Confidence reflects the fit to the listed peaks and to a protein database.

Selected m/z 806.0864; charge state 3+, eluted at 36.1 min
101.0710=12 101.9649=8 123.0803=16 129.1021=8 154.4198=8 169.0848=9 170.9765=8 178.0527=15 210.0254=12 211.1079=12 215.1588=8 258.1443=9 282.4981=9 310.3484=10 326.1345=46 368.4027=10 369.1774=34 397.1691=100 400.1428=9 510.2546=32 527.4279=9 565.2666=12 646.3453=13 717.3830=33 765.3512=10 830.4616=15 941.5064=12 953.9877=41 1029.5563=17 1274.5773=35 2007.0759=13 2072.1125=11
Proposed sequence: [Gln->pyro-Glu]-QVDAIVEAHQAEIAQLANEKQK
Estimated confidence: 90%
Formula: C104H170N30O36 | Theoretical neutral mass: 2415.2394 Da | Precursor mass error: -0.8 ppm | Intensity explained: 65% | Bonds covered: 9 of 21 | Observed mass: 2415.237 Da | Order not fixed by the main ion series: Q1-V2, V6-E12, A14-Q15, N18-K22
Identified fragments: b4 = 397.1691 | b3 = 326.1345 | y17^2 = 953.9877 | b12 = 1274.5773 | y6 = 717.3830 | b5 = 510.2546 | y9 = 1029.5563 | y7 = 830.4616 | y5 = 646.3453 | y8-NH3 = 941.5064 | b2 = 211.1079 | Q immonium = 101.0710 | y2-NH3 = 258.1443 | y1-H2O = 129.1021

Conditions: The material is from Homo sapiens. The sample: material: ejaculated spermatozoa. The sample was digested using trypsin. Fragmentation = HCD.